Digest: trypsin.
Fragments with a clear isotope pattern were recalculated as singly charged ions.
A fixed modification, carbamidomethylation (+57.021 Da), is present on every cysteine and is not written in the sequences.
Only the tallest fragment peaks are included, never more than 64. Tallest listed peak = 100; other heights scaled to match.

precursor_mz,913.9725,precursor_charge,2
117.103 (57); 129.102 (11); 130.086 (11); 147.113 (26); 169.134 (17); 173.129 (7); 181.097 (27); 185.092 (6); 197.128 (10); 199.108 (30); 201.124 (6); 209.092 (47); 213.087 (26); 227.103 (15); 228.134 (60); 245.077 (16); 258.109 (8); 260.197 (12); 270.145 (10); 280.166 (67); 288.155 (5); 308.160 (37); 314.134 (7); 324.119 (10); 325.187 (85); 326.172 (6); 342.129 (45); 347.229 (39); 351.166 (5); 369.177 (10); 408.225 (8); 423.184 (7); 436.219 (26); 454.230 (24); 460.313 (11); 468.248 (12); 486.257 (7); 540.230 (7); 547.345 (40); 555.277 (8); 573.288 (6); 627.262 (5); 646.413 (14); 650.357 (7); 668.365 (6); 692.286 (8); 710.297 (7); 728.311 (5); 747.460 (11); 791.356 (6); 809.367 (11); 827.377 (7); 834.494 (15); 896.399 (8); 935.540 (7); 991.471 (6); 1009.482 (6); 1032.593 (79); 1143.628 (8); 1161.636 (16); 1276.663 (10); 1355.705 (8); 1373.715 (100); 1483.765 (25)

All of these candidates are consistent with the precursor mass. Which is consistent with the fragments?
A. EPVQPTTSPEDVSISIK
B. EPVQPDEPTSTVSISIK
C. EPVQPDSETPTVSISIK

B. Ion types: b and y; matched: 11 for A, 16 for B and 13 for C.

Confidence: firm
Peak identities:
129.10	y1-H2O
130.09	y1-NH3
147.11	y1
169.13	internal-PV-CO
173.13	internal-TV-CO
185.09	internal-PD-CO
197.13	internal-PV
199.11	a2
201.12	internal-TV
209.09	b2-H2O
213.09	internal-PD
227.10	b2
228.13	internal-VQ
245.08	internal-DE
260.20	y2
270.15	internal-STV-H2O
288.16	internal-STV
308.16	b3-H2O
324.12	internal-PDE-H2O
325.19	internal-PVQ
326.17	b3
342.13	internal-PDE
347.23	y3
436.22	b4-H2O
454.23	b4
460.31	y4
486.26	internal-PTSTV
540.23	internal-PDEPT
547.35	y5
573.29	internal-PTSTVS
627.26	internal-PDEPTS
646.41	y6
747.46	y7
834.49	y8
935.54	y9
1032.59	y10
1143.63	y11-H2O
1161.64	y11
1276.66	y12
1355.71	y13-H2O
1373.72	y13
1483.77	y14-H2O